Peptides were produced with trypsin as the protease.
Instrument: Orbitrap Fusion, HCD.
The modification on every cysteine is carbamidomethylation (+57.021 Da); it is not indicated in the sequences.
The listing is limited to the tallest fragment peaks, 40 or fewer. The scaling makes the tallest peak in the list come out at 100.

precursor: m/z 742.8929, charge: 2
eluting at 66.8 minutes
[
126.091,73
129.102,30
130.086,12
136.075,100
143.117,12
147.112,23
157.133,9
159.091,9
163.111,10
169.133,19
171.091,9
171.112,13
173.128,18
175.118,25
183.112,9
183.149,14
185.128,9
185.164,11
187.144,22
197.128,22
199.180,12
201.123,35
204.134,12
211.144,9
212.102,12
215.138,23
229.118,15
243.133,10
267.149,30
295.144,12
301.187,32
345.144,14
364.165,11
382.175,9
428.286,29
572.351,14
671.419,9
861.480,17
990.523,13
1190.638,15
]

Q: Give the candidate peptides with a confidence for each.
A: FFSLEGVNYPALK
Match confidence: 0.99
Close rivals: none close

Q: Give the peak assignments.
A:
129.102,y1-H2O
130.086,y1-NH3
136.075,immonium Y
147.112,y1
267.149,a2
295.144,b2
364.165,b3-H2O
382.175,b3
428.286,y4
861.480,y8
990.523,y9
1190.638,y11

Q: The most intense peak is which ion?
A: Peak at m/z 136.075, assigned immonium Y: the immonium ion of tyrosine.

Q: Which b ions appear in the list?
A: b2 and b3.